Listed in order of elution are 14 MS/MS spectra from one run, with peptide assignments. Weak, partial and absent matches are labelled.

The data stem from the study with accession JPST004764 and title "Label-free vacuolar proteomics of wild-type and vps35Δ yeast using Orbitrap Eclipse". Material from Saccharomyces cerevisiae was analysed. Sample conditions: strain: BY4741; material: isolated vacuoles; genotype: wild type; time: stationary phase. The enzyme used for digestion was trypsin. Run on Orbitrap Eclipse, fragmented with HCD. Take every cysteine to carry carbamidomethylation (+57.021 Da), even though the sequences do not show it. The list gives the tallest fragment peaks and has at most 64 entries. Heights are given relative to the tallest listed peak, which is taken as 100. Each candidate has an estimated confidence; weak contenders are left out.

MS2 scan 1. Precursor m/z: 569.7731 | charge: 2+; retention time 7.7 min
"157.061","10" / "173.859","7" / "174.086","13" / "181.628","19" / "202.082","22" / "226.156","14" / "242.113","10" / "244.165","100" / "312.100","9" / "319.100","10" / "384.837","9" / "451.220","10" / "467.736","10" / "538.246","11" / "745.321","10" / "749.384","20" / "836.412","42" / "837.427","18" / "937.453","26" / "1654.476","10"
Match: NSTSSM(+15.99)TAVPK (confidence 90%)
Molecular formula: C45H79N13O19S
Intensity explained: 63%
Bond coverage: 4 of 10
From protein: 26S proteasome regulatory subunit RPN1 (RPN1, P38764)
Fragment matches:
a2: 174.086
b2: 202.082
y2-H2O: 226.156
y2: 244.165
y7: 749.384
y8: 836.412
y9: 937.453

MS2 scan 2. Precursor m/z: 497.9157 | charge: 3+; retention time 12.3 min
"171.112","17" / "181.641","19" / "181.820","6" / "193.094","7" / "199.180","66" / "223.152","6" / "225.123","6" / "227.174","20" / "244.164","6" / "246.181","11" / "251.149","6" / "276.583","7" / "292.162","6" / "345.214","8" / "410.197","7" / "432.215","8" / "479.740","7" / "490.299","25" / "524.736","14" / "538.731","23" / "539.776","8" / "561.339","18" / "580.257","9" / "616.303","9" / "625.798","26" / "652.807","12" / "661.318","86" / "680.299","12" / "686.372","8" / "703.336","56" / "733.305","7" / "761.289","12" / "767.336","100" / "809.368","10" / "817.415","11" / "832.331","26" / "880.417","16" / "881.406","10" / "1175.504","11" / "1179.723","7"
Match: AVAGDNEHHAPFVK (confidence 90%)
Molecular formula: C66H98N20O20
Intensity explained: 28%
Bond coverage: 6 of 13
From protein: Vacuolar amino acid transporter 7 (AVT7, P40501)
Fragment matches:
b2: 171.112
y2: 246.181
y4: 490.299
y9++: 539.776
y5: 561.339
y11++: 625.798
y12-NH3++: 652.807
y12++: 661.318

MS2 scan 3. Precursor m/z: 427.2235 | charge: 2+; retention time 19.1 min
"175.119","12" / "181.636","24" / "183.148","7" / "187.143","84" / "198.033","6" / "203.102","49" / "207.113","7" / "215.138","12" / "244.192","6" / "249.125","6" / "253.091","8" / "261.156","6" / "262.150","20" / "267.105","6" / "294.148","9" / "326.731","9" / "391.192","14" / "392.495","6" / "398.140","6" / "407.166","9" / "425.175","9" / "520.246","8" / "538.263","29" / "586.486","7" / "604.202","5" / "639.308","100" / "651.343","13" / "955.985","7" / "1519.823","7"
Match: TLTFESR (confidence 99%)
Molecular formula: C37H60N10O13
Intensity explained: 58%
Bond coverage: 5 of 6
From protein: Vacuolar membrane protease (PFF1, P38244)
Fragment matches:
y1: 175.119
a2: 187.143
b2: 215.138
int. TF: 249.125
y2: 262.150
y3: 391.192
y4-H2O: 520.246
y4: 538.263
y5: 639.308

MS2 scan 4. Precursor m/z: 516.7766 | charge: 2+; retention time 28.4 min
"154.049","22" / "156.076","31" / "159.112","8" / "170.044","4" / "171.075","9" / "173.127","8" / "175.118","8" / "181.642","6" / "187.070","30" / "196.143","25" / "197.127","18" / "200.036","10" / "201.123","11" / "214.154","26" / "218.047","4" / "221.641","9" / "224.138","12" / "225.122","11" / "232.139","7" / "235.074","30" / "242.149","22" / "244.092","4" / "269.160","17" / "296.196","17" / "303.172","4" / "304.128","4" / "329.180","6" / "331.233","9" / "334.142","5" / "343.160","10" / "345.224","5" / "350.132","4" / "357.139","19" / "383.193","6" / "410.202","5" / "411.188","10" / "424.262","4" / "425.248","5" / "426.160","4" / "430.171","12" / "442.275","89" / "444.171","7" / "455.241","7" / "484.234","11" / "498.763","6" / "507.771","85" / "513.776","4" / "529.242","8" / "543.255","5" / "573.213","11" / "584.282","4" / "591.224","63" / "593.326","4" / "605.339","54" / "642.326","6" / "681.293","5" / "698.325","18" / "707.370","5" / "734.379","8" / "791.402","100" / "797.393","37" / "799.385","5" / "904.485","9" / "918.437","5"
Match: QLGEYPLGR (confidence 99%)
Molecular formula: C46H73N13O14
Intensity explained: 50%
Bond coverage: 8 of 8
From protein: Repressible alkaline phosphatase (PHO8, P11491)
Fragment matches:
y1: 175.118
int. GE: 187.070
a2: 214.154
y4++: 221.641
b2-H2O: 224.138
b2-NH3: 225.122
y2: 232.139
b2: 242.149
y5++: 303.172
y3: 345.224
int. GEY: 350.132
b4-H2O: 410.202
b4-NH3: 411.188
y4-H2O: 424.262
y4-NH3: 425.248
y4: 442.275
precursor-H2O++: 507.771
y5: 605.339
y6: 734.379
y7: 791.402
y8: 904.485

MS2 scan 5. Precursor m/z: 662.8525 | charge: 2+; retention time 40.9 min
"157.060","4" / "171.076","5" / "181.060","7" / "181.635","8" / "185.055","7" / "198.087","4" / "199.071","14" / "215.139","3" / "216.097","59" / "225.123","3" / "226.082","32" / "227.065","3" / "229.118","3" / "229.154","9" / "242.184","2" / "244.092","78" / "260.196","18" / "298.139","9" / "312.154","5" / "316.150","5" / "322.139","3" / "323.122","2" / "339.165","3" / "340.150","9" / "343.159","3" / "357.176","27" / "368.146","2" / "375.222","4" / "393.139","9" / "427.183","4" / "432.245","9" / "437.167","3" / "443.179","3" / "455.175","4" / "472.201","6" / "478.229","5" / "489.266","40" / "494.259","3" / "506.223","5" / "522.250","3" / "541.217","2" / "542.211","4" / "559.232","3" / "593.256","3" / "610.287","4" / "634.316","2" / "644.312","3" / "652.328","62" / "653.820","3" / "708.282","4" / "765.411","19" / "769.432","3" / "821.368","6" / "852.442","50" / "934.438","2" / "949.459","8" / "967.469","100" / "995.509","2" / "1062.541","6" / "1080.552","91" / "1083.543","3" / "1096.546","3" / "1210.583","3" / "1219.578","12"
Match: unassigned

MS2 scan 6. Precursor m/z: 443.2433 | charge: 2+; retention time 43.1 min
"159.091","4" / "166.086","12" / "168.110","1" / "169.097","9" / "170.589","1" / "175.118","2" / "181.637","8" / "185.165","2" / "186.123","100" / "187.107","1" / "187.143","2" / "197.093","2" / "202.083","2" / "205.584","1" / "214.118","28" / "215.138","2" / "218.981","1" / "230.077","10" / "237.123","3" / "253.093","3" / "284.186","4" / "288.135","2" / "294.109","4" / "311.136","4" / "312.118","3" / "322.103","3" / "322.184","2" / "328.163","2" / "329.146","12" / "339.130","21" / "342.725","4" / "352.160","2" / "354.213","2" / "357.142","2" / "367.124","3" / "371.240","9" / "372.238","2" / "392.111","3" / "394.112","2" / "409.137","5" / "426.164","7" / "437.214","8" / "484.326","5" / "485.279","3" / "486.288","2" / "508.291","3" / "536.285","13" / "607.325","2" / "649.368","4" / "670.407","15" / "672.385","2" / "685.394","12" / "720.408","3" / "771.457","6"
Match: AIHDVLAF (confidence 75%)
Fragment matches:
y1: 166.086
y2: 237.123
b3: 322.184
b4: 437.214
a5: 508.291
b5: 536.285
b6: 649.368
b7: 720.408

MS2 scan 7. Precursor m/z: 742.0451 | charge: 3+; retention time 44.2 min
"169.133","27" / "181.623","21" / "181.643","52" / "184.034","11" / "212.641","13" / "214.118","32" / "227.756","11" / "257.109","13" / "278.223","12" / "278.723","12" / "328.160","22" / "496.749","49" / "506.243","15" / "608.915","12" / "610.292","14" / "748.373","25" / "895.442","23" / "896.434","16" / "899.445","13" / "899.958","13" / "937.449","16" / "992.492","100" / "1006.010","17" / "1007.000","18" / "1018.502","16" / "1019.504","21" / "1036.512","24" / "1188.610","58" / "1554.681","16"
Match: VNNVGQSHSIPVPFLETEEK (confidence 90%)
Molecular formula: C98H154N26O33
Intensity explained: 57%
Bond coverage: 8 of 19
From protein: Very-long-chain 3-oxoacyl-CoA reductase (IFA38, P38286)
Fragment matches:
b2: 214.118
b3: 328.160
y8++: 496.749
y4: 506.243
y6: 748.373
y7: 895.442
y16++: 899.445
y8: 992.492
y18++: 1006.010
b10-H2O: 1018.502
b10: 1036.512
y10: 1188.610

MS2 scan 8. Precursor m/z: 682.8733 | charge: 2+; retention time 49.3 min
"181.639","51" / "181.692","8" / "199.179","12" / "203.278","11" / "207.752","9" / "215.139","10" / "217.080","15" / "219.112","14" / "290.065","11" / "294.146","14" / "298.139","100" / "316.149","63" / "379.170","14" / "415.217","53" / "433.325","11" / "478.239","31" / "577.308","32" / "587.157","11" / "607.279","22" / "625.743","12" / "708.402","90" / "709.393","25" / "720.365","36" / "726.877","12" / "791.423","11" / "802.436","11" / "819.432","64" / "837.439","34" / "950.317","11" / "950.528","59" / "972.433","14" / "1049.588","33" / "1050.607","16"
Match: DTVVLEPSGHVVL (confidence 90%)
Molecular formula: C61H101N15O20
Intensity explained: 64%
Bond coverage: 5 of 12
From protein: Iron transport multicopper oxidase FET5 (FET5, P43561)
Fragment matches:
b2: 217.080
b3-H2O: 298.139
b3: 316.149
int. PSGH: 379.170
b4: 415.217
int. PSGHV: 478.239
int. PSGHVV: 577.308
y7: 708.402
y8-H2O: 819.432
y8: 837.439
y9: 950.528
y10: 1049.588

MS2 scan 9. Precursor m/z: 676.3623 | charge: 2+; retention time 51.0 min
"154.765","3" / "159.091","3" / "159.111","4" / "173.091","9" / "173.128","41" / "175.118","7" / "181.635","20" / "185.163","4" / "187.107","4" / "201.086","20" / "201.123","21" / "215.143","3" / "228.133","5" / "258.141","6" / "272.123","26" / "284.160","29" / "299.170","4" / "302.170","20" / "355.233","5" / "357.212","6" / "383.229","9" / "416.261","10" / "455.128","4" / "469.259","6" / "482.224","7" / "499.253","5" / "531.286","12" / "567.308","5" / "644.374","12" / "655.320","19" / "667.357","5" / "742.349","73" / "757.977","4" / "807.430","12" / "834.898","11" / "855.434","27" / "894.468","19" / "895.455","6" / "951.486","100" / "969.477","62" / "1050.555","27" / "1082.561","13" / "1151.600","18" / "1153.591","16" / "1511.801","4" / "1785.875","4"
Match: SLTVGSYLDLAGR (confidence 99%)
Molecular formula: C59H98N16O20
Intensity explained: 48%
Bond coverage: 9 of 12
From protein: Endopolyphosphatase (PPN1, Q04119)
Fragment matches:
a2: 173.128
y1: 175.118
b2: 201.123
int. TVG: 258.141
b3-H2O: 284.160
b3: 302.170
b4-H2O: 383.229
y4: 416.261
y5: 531.286
y6: 644.374
precursor-H2O++: 667.357
y7: 807.430
y8: 894.468
y9: 951.486
y10: 1050.555
y11: 1151.600

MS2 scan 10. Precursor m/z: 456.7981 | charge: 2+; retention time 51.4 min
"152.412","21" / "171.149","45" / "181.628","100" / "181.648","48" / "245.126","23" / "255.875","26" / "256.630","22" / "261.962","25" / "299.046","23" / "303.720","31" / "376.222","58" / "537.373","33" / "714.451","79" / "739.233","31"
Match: VVKPLPFL (confidence 45%)
Fragment matches:
a2: 171.149
y3: 376.222
b5: 537.373
y6: 714.451

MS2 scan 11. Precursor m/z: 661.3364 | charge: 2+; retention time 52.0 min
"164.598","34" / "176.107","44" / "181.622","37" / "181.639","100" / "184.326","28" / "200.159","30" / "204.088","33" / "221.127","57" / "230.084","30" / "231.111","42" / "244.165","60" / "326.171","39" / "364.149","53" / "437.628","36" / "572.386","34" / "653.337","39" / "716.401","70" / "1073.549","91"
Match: FTDIEPDLFPK (confidence 80%)
Fragment matches:
a2: 221.127
b2-H2O: 231.111
y2: 244.165
int. PDL: 326.171
b3: 364.149
y6: 716.401
y9: 1073.549

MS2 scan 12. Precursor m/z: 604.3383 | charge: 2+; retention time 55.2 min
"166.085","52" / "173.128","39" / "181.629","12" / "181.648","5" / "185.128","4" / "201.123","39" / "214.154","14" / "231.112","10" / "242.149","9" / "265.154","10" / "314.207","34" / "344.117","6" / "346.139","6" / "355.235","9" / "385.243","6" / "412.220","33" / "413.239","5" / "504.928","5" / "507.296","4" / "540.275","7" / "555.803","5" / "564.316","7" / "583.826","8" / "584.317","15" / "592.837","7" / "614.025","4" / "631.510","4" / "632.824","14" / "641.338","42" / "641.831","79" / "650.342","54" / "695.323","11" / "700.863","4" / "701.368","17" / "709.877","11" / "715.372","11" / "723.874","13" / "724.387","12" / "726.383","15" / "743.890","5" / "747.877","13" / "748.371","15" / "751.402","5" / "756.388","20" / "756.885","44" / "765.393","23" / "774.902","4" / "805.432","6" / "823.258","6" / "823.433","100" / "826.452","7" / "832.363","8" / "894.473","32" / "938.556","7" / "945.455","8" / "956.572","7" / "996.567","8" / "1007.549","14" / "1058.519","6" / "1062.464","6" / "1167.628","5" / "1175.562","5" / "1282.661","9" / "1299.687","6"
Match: SLLAPPTSFFK (confidence 75%)
Fragment matches:
a2: 173.128
b2: 201.123
b3: 314.207
b4: 385.243
y7++: 412.220
y6: 726.383
y7: 823.433
y8: 894.473
y9: 1007.549

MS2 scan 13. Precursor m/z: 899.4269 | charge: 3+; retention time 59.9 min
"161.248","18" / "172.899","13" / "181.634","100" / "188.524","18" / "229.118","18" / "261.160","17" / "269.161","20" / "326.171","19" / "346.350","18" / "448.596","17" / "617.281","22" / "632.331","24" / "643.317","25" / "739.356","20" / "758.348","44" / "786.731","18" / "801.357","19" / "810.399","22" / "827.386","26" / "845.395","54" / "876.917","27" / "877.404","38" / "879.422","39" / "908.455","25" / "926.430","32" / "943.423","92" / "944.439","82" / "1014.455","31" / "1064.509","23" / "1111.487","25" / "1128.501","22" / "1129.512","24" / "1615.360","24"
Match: VEGTTELDVPVEGLENAGQDGGM(+15.99)LHL (confidence 90%)
Molecular formula: C113H182N30O44S
Intensity explained: 62%
Bond coverage: 10 of 25
From protein: Tricalbin-1 (TCB1, Q12466)
Fragment matches:
b2: 229.118
y2: 269.161
int. PVE: 326.171
b6: 617.281
y6: 643.317
y7: 758.348
b8-H2O: 827.386
b8: 845.395
y17++: 876.917
y9-CH4SO: 879.422
y18++: 926.430
y9: 943.423
b9: 944.439
y10: 1014.455
y11-CH4SO: 1064.509
y11-NH3: 1111.487
y11: 1128.501
y11 iso1: 1129.512

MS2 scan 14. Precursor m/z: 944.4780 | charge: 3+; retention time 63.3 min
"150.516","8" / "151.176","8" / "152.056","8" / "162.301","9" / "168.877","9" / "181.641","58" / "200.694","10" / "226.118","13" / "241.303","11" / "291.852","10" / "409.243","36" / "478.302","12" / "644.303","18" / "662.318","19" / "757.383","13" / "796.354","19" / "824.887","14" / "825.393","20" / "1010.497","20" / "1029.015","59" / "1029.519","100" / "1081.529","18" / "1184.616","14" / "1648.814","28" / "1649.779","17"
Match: ATDGGLFIPPTIPQVDQATLFNDWSK (confidence 60%)
Fragment matches:
int. IPPT: 409.243
b7-H2O: 644.303
b7: 662.318
b8-H2O: 757.383
y6: 796.354
y14++: 824.887
y14++ iso1: 825.393
y8: 1010.497
y18++: 1029.015
y18++ iso1: 1029.519
y9: 1081.529
y14: 1648.814